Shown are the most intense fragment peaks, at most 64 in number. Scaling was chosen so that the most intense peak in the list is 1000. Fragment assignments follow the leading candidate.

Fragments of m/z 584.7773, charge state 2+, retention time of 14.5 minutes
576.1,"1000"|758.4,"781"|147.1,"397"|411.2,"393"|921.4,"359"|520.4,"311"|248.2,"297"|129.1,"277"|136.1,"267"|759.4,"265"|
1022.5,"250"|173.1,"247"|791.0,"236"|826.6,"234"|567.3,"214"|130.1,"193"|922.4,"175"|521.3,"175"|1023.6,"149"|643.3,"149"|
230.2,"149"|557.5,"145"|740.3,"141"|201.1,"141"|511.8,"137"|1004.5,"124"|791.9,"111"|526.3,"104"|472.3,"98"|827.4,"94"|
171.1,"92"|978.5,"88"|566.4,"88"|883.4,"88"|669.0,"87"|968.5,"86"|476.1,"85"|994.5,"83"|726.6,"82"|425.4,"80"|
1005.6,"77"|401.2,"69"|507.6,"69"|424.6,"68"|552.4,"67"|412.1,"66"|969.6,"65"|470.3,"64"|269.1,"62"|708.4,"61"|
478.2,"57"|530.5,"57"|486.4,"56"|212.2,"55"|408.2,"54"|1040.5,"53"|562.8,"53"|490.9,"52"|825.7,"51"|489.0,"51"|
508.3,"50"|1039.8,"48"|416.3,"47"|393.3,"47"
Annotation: 147.1 y1, 248.2 y2, 411.2 y3, 526.3 y4, 883.4 y7, 520.4 y8^2, 401.2 b3, 643.3 b5, 758.4 b6, 921.4 b7, 1022.5 b8, 129.1 y1-H2O, 230.2 y2-H2O, 393.3 y3-H2O, 508.3 y4-H2O, 269.1 b2-NH3, 740.3 b6-H2O, 1004.5 b8-H2O, 576.1 prec-H2O^2, 136.1 immonium Y, 412.1 y3+i, 759.4 b6+i, 922.4 b7+i, 1023.6 b8+i
ID: ERDIEDYTK [very high]
Modified residues: none
Formula: C49H77N13O20
Monoisotopic mass: 1167.5408 Da
Explained intensity: 60%
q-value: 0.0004
Protein match: coenzyme-B sulfoethylthiotransferase (mcrG, F4BXY2)
Species: Methanothrix soehngenii
Precursor neutral mass: 1167.540 Da
Stretches of unproven order: I4-E5

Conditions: Recorded for this sample: organism: Ruminiclostridium cellulolyticum + Desulfovibrio vulgaris + Methanospirillum hungatei + Methanosaeta concilii; strain: H10 + Hildenborough + JF-1 + GP6; material: cells (quad-culture cell pellet); medium: modified VM medium with 10 g/L cellulose. The protease used was trypsin. Fragment spectra were generated by HCD and measured on LTQ Orbitrap Elite. Low-resolution MS/MS; allow 0.5 m/z on fragment masses.